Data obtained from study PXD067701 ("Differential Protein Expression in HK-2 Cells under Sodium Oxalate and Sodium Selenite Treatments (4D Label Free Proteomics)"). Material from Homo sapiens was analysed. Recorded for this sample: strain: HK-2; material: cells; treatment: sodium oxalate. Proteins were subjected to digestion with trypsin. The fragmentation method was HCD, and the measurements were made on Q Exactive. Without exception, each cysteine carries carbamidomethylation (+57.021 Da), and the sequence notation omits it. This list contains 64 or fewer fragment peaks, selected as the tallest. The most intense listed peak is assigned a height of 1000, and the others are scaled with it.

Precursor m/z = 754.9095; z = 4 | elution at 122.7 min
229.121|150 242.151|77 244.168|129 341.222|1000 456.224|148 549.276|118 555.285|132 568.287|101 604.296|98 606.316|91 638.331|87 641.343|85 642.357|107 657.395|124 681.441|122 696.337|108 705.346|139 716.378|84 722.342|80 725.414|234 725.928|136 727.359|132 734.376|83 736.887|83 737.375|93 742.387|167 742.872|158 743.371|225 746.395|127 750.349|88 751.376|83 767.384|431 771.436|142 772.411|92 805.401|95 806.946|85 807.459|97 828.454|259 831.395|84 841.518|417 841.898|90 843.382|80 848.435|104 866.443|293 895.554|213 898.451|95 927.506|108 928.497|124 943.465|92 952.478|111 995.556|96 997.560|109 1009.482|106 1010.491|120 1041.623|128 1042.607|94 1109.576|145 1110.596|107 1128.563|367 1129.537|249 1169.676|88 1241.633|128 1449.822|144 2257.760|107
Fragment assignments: y2 (244.17); y3 (341.22); y6 (681.44); y8 (895.55); y13 (1449.82); y13 2+ (725.41); y14 2+ (806.95); b5 (568.29); b6 (696.34); b7 (767.38); b8 (866.44); b10 (1128.56); b11 (1241.63); b7-NH3 (750.35); b8-H2O (848.44); int(PTEQV) (555.29)
Likeliest peptide: TIHSEQAVFDIYYPTEQVTIQVLPPK
Chance of being right: 0.90
Mods: none | Mass error: +16.4 ppm | Order not shown by the fragments: T1-E5, F9-D10, P14-V18, T19-I20, Q21-L23, P25-K26